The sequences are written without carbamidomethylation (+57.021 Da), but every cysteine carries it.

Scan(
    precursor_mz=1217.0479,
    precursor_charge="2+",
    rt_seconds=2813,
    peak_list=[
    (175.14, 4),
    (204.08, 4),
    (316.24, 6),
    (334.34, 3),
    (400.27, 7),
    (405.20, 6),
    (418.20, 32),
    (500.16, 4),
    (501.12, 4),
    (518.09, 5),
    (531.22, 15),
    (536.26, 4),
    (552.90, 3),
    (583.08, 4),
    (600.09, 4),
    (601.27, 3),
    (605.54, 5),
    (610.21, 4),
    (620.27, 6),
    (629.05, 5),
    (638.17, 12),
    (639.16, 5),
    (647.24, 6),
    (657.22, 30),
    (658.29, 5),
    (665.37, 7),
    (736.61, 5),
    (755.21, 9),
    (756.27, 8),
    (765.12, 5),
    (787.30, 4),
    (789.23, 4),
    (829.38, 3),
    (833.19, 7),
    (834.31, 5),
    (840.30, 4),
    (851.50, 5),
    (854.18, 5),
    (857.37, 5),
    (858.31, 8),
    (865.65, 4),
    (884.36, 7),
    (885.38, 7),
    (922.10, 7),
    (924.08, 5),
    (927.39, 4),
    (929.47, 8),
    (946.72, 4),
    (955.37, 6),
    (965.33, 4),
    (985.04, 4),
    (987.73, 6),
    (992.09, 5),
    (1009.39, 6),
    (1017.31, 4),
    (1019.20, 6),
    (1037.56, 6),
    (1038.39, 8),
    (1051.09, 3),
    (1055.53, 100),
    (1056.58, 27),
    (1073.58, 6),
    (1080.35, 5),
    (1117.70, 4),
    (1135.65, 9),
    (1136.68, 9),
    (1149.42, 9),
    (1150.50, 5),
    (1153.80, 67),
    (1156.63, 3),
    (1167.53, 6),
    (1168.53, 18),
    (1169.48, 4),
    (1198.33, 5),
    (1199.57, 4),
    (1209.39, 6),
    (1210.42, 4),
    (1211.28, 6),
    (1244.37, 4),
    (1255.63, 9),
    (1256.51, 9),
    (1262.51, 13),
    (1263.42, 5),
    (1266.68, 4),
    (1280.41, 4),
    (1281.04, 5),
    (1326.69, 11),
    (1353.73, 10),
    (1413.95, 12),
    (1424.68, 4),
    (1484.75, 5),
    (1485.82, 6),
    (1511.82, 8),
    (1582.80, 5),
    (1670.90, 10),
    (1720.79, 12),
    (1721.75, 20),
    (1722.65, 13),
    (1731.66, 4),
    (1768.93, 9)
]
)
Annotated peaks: b(2) (316.24), y(4) (418.20), b(4)-18 (500.16), y(5) (531.22), b(5)-18 (647.24), y(7)-98 (657.22), y(7)-98 13C (658.29), b(5) (665.37), y(7) (755.21), b(7) (851.50), y(9)-98 (857.37), y(9) (955.37), b(9) (1009.39), y(11)-98 (1055.53), b(10) (1080.35), y(11)-18 (1135.65), b(11)-18 (1149.42), b(11)-18 13C (1150.50), y(11) (1153.80), b(11) (1167.53), y(13)-98 (1255.63), b(12)-18 (1262.51), b(12)-18 13C (1263.42), y(12) (1266.68), y(14)-98 (1326.69), y(13) (1353.73), y(15)-98 (1413.95), y(14) (1424.68), y(16)-98 (1484.75), y(16)-98 13C (1485.82), y(15) (1511.82), y(16) (1582.80), y(18)-98 (1670.90), y(18) (1768.93)
First choice: WETTM[Oxidation]GEASASIPTTVGS[Phospho]LPSSK
Posterior probability: 98%
Modified residues: oxidation on M5 and phosphorylation on S18; Theoretical neutral mass: 2432.0818 Da; Explained intensity: 53%; Backbone bonds with an ion: 12 of 22; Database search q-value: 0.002; Residues the ladder does not order: W1-E2, T3-M5, G6-E7, P13-T14, T15-V16, G17-S18, P20-K23

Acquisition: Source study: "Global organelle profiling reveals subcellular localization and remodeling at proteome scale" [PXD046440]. Species in the dataset: Homo sapiens and Human coronavirus OC43. Conditions of this sample: strain: HEK293; material: cells. The proteins underwent trypsin digestion. MS2 spectra: HCD, acquired on Orbitrap Fusion Lumos. Fragment m/z values are accurate only to about 0.5.